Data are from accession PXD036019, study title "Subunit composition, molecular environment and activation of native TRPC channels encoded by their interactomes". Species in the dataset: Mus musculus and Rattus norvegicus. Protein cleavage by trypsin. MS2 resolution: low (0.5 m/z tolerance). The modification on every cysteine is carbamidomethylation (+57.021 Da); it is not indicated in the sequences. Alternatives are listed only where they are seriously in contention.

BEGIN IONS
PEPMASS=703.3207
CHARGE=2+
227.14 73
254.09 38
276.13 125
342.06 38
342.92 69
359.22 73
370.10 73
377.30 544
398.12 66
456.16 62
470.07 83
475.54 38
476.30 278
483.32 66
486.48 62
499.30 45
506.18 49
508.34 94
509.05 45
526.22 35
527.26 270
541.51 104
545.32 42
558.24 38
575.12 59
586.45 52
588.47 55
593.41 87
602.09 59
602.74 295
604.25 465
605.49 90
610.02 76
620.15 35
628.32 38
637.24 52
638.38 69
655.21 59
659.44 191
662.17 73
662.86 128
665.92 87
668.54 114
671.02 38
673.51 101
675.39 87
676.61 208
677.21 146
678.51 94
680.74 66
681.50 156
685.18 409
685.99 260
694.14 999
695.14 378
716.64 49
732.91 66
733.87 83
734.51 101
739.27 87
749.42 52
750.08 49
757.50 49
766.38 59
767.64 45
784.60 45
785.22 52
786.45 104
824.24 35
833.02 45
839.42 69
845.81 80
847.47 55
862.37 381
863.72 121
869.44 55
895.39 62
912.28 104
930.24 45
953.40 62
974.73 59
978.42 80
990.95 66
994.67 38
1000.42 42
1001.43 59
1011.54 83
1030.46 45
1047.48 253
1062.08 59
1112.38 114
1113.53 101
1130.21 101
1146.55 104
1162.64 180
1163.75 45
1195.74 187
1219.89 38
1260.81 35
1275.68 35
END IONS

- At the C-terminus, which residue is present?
  Arginine, symbol R.

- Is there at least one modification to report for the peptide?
  Modifications to report: none.

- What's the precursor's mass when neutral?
  1404.627 Da, found by subtracting 1.00728 from the m/z and multiplying the difference by 2.

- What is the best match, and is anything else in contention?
  WGDGQEEQVTTR - 99%

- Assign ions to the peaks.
  276.13 → y2
377.30 → y3
476.30 → y4
604.25 → y5
862.37 → y7
1047.48 → y9
1162.64 → y10
930.24 → b8
1030.46 → y9-NH3
398.12 → b4-H2O
526.22 → b5-H2O
527.26 → b5-NH3
655.21 → b6-H2O
785.22 → b7-NH3
912.28 → b8-H2O
1112.38 → b10-H2O
1001.43 → a9
694.14 → p-H2O 2+
1113.53 → b10-H2O isotope
1163.75 → y10 isotope